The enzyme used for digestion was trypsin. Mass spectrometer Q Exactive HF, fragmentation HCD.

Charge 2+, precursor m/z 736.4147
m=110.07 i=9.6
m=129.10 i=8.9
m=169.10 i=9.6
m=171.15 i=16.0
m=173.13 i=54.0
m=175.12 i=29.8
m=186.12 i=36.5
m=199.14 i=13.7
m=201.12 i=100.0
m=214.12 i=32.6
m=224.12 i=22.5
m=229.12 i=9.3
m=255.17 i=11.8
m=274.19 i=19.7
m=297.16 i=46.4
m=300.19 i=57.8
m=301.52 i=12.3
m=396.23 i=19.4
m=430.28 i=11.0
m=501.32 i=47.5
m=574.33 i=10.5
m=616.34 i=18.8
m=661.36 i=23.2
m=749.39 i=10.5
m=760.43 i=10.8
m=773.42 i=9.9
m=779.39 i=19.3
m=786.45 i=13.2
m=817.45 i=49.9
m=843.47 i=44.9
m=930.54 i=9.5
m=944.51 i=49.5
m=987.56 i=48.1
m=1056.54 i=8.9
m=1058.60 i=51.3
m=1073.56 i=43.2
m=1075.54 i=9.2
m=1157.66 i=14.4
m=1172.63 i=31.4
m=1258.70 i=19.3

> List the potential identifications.
SLVVETGGLDAGVVR - 0.99

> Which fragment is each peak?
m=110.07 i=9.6 ?
m=129.10 i=8.9 ?
m=169.10 i=9.6 ?
m=171.15 i=16.0 internal-VV-CO
m=173.13 i=54.0 a2
m=175.12 i=29.8 y1
m=186.12 i=36.5 ?
m=199.14 i=13.7 internal-VV
m=201.12 i=100.0 b2
m=214.12 i=32.6 ?
m=224.12 i=22.5 ?
m=229.12 i=9.3 internal-VE
m=255.17 i=11.8 ?
m=274.19 i=19.7 y2
m=297.16 i=46.4 ?
m=300.19 i=57.8 b3
m=301.52 i=12.3 ?
m=396.23 i=19.4 ?
m=430.28 i=11.0 y4
m=501.32 i=47.5 y5
m=574.33 i=10.5 ?
m=616.34 i=18.8 y6
m=661.36 i=23.2 ?
m=749.39 i=10.5 ?
m=760.43 i=10.8 ?
m=773.42 i=9.9 ?
m=779.39 i=19.3 ?
m=786.45 i=13.2 y8
m=817.45 i=49.9 ?
m=843.47 i=44.9 y9
m=930.54 i=9.5 ?
m=944.51 i=49.5 y10
m=987.56 i=48.1 ?
m=1056.54 i=8.9 y11-NH3
m=1058.60 i=51.3 ?
m=1073.56 i=43.2 y11
m=1075.54 i=9.2 ?
m=1157.66 i=14.4 ?
m=1172.63 i=31.4 y12
m=1258.70 i=19.3 ?

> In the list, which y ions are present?
y1, y2, y4, y5, y6, y8, y9, y10, y11 and y12.

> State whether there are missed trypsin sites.
No.